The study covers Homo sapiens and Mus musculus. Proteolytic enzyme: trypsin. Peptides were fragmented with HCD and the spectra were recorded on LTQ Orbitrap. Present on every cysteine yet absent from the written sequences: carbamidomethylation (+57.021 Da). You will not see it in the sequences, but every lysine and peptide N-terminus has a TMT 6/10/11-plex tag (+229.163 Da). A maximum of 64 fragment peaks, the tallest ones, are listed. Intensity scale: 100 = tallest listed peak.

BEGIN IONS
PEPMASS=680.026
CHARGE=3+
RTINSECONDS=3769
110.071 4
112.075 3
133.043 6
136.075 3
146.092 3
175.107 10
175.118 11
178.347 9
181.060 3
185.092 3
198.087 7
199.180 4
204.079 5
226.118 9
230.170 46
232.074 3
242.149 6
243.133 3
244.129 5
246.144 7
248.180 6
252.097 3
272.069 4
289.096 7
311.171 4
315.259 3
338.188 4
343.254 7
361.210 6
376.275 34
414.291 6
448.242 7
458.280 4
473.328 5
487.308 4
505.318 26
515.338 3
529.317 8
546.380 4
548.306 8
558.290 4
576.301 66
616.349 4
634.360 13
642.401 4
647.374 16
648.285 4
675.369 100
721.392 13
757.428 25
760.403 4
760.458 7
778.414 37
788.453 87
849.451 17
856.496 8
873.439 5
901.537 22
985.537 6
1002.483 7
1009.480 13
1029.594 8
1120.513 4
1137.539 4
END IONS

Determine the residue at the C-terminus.
Lysine [K].

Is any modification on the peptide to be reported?
Negative.

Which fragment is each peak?
y1 +K = 376.275 | y2 +E = 505.318 | y3 +E = 634.360 | y4 +S = 721.392 | y5 +G = 778.414 | y6 +A = 849.451 | y7 +C = 1009.480 | y8 +Q = 1137.539 | b1 +M = 361.210 | b2 +S = 448.242 | b3 +Q = 576.301 | b4 +V = 675.369 | b5 +L = 788.453 | b6 +I = 901.537 | b7 +Q = 1029.594 | y2-H2O = 487.308 | y3-H2O = 616.349 | y5-H2O = 760.403 | y8-NH3 = 1120.513 | b3-H2O = 558.290 | a3 = 548.306 | a4 = 647.374 | a5 = 760.458 | internal CA-CO = 204.079 | internal CA = 232.074 | internal IQ = 242.149 | internal QC = 289.096 | imm(C(cam)) = 133.043 | whole tag = 230.170

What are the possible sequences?
1) MSQVLIQCAGSEEK | 0.99

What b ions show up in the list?
b1, b2, b3, b4, b5, b6 and b7.

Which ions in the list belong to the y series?
y1, y2, y3, y4, y5, y6, y7 and y8.

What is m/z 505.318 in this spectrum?
m/z 505.318 is assigned as y2, that is, the last 2 residues (EK), charge 1+.

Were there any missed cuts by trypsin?
None.